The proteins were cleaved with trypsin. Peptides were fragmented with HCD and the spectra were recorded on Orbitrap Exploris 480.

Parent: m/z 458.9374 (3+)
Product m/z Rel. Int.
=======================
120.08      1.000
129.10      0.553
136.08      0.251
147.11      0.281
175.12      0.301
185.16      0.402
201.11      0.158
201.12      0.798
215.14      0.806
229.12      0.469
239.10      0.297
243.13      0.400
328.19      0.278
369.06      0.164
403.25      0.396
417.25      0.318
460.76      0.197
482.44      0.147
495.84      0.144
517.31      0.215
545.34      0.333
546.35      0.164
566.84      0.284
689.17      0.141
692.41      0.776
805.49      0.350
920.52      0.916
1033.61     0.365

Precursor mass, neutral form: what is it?
That works out to 1373.790 Da: (m/z − 1.00728) × 3.

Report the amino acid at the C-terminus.
R (arginine).

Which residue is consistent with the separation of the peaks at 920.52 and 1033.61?
It works out to 113.09, which fits leucine or isoleucine (L/I) (residue mass 113.08).

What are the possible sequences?
* LEVIDIFKIER (confidence 0.99)

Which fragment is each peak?
175.12 [y_1], 417.25 [y_3], 545.34 [y_4], 692.41 [y_5], 805.49 [y_6], 403.25 [y_6^2], 920.52 [y_7], 460.76 [y_7^2], 1033.61 [y_8], 517.31 [y_8^2], 566.84 [y_9^2], 243.13 [b_2], 215.14 [a_2], 201.12 [internal-EV-CO], 229.12 [internal-EV], 328.19 [internal-VID], 120.08 [imm. F]

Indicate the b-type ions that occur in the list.
b2.

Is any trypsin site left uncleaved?
Missed cleavage count: 1; located after K8.